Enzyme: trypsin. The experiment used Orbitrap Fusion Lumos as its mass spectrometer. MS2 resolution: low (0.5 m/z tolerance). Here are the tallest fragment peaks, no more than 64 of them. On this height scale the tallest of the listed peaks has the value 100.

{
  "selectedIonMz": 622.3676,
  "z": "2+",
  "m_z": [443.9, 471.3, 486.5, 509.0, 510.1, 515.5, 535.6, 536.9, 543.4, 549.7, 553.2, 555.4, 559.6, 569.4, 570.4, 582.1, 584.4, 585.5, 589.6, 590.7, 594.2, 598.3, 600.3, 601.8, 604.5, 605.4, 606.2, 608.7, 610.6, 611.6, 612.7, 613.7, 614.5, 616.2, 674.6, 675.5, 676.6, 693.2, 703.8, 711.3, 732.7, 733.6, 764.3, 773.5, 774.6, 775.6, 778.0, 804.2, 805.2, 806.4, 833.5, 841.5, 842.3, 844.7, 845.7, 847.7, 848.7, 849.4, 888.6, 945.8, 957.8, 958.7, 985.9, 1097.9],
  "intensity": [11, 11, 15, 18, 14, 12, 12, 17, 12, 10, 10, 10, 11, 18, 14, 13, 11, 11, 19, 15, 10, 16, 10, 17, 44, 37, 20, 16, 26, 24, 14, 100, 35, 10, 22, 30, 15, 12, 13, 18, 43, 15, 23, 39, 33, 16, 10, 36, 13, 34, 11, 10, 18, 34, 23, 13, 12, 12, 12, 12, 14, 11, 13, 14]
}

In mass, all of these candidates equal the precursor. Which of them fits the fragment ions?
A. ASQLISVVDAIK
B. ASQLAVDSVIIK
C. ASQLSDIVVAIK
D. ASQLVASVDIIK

B, ASQLAVDSVIIK.

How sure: 0.99
Ion assignments: 559.6 is y5, 674.6 is y6, 773.5 is y7, 844.7 is y8, 957.8 is y9, 471.3 is b5, 1097.9 is b11, 613.7 is precursor-H2O++, 845.7 is y8 isotope